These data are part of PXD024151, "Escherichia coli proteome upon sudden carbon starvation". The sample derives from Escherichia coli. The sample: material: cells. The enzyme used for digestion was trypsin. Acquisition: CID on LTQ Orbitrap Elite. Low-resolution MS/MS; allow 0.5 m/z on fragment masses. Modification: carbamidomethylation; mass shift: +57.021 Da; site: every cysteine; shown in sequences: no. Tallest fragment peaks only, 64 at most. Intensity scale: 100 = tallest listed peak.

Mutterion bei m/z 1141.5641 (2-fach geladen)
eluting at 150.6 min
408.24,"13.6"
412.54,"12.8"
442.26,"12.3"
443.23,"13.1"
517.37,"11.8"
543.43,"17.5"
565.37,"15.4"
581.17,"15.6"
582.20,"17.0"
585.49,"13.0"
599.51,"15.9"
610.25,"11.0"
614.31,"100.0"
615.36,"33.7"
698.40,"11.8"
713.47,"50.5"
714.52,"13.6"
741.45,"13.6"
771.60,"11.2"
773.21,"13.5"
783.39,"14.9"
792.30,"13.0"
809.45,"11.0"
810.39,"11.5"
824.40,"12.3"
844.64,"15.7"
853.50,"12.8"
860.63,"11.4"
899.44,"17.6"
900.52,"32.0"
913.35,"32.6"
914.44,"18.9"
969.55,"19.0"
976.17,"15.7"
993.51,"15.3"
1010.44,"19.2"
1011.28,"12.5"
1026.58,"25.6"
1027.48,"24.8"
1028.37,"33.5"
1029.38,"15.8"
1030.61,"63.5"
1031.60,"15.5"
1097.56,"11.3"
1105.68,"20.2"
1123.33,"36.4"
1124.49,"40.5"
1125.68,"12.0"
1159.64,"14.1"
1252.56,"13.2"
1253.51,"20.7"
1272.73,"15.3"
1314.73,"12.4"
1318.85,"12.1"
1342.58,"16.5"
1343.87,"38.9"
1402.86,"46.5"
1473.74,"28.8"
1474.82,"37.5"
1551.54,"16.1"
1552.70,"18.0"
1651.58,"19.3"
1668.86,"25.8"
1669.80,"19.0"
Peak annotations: y4+ = 517.37; y5+ = 614.31; y6+ = 713.47; y8+ = 899.44; y9+ = 1030.61; y13+ = 1473.74; b8+ = 809.45; b12+ = 1252.56; b16+ = 1668.86; b15-NH3+ = 1552.70; y5+ M+1 = 615.36; y6+ M+1 = 714.52; y9+ M+1 = 1031.60; b16+ M+1 = 1669.80
Top hit: YGESDASVMAQIMSVVPQLEK
Est. probability: 0.90
Alternative assignments: nothing close
Share of listed intensity explained: 31%; Bond coverage: 6 of 20; From protein: L-Ala-D/L-Glu epimerase (ycjG, P51981); Location: 51-71; Protein's organism: Escherichia coli; Order not fixed by the main ion series: Y1-V8, M9-I12, S14-V15, Q18-K21